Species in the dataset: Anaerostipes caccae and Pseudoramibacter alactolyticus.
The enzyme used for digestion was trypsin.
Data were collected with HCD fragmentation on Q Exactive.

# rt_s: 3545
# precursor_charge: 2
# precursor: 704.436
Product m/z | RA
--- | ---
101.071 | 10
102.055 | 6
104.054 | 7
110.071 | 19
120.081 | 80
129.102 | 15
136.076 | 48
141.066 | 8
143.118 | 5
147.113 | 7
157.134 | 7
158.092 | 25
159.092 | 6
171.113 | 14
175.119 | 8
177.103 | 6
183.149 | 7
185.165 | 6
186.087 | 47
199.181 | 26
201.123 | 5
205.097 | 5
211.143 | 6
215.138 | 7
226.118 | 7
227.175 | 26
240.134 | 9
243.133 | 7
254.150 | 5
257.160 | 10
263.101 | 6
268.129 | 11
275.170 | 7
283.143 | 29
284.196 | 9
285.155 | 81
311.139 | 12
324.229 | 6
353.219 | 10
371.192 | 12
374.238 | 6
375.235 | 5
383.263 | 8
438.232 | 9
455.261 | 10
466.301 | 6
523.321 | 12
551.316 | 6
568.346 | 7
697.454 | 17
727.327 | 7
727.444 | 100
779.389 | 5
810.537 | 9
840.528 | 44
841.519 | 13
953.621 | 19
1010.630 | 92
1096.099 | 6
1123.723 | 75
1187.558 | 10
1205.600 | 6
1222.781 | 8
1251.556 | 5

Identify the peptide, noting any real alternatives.
- NAVLGLIPAAILSR (99%)

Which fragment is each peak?
* 727.44 = y7
* 1010.63 = y10
* 285.16 = b3
* 1123.72 = y11
* 186.09 = b2
* 840.53 = y8
* 227.18 = int. LI
* 199.18 = int. LI-CO
* 158.09 = a2
* 953.62 = y9
* 171.11 = int. AV
* 268.13 = b3-NH3
* 257.16 = a3
* 353.22 = int. IPAA
* 455.26 = b5
* 240.13 = int. PAA
* 284.20 = int. AVL
* 438.23 = b5-NH3
* 1222.78 = y12
* 175.12 = y1
* 383.26 = int. VLGL
* 183.15 = int. IP-CO
* 568.35 = b6
* 324.23 = int. LIP
* 466.30 = int. PAAIL
* 211.14 = int. IP
* 551.32 = b6-NH3
* 143.12 = int. AV-CO
* 201.12 = int. LS
* 375.24 = y3

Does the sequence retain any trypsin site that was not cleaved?
It has none.